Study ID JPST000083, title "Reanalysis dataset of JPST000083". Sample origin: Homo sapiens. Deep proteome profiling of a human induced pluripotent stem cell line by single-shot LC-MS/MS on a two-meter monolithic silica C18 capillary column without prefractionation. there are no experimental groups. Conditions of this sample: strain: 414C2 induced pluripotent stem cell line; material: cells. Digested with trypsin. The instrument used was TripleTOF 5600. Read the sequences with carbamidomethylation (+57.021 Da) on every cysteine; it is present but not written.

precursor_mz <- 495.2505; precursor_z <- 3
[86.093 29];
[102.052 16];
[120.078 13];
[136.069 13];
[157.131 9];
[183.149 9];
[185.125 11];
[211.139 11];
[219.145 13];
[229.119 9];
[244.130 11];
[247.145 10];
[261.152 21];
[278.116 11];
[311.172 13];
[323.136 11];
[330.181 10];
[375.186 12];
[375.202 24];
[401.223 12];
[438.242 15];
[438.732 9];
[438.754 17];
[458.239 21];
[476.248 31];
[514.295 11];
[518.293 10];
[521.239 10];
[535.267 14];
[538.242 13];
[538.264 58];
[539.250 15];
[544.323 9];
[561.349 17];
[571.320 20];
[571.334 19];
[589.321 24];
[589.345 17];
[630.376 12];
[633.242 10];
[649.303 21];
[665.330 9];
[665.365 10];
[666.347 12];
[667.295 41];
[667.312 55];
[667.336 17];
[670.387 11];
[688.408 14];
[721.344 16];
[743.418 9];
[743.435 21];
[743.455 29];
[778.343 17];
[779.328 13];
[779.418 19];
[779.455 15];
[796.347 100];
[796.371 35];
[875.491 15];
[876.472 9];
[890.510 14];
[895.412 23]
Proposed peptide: LALGSFVEEYNNK
Confidence in the match: 99%
Other possibilities: none
Mass error: -3.9 ppm
Matched intensity: 39%
Bond coverage: 7 of 12
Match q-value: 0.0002
Neutral mass: 1482.730 Da
Peaks accounted for:
y2+ 261.15
y3+ 375.20
y4+ 538.26
y5+ 667.31
y6+ 796.35
y7+ 895.41
b2+ 185.13
b6+ 589.35
b7+ 688.41
y2-NH3+ 244.13
y4-NH3+ 521.24
y5-H2O+ 649.30
y6-H2O+ 778.34
y6-NH3+ 779.33
b6-H2O+ 571.32
b7-H2O+ 670.39
a2+ 157.13
imm(F) 120.08